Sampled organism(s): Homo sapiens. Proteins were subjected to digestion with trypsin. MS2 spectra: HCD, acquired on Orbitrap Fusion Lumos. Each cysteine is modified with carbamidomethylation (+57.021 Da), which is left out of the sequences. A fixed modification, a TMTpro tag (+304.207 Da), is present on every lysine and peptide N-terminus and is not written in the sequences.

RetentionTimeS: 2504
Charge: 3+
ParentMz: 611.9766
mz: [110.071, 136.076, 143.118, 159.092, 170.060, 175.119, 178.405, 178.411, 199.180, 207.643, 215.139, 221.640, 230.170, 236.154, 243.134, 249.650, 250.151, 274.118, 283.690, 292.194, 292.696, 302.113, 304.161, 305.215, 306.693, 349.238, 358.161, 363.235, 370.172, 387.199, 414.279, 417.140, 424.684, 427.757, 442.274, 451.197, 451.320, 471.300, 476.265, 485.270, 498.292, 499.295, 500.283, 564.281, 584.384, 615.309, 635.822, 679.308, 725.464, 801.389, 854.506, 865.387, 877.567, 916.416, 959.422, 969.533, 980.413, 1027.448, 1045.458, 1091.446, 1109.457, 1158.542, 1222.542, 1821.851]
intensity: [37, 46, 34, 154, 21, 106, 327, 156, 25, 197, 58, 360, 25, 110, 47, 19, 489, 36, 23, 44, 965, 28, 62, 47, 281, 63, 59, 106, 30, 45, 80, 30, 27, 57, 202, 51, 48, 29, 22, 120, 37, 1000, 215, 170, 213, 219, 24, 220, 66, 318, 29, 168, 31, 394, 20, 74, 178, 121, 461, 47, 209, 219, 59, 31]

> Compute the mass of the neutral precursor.
The calculation (m/z − 1.00728) × 3 returns 1832.908 Da.

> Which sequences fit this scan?
HGIIEDWDLM(ox)ER
Conf.: 0.99

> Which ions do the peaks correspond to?
110.071 is immonium H | 159.092 is immonium W | 175.119 is y1 | 215.139 is int(IE-28) | 221.640 is b1^2 | 243.134 is int(IE) | 250.151 is b2^2 | 274.118 is int(DW-28) | 302.113 is int(DW) | 304.161 is y2 | 305.215 is intact tag | 306.693 is b3^2 | 358.161 is int(IED) | 363.235 is b4^2 | 387.199 is y3-64 | 414.279 is a1 | 417.140 is int(DWD) | 424.684 is y6-17^2 | 427.757 is b5^2 | 442.274 is b1 | 451.197 is y3 | 471.300 is a2 | 476.265 is b6-18^2 | 485.270 is b6^2 | 499.295 is b2 | 500.283 is y4-64 | 564.281 is y4 | 584.384 is a3 | 615.309 is y5-64 | 635.822 is b8^2 | 679.308 is y5 | 725.464 is b4 | 801.389 is y6-64 | 854.506 is b5 | 865.387 is y6 | 916.416 is y7-64 | 969.533 is b6 | 980.413 is y7 | 1045.458 is y8-64 | 1091.446 is y8-18 | 1109.457 is y8 | 1158.542 is y9-64 | 1222.542 is y9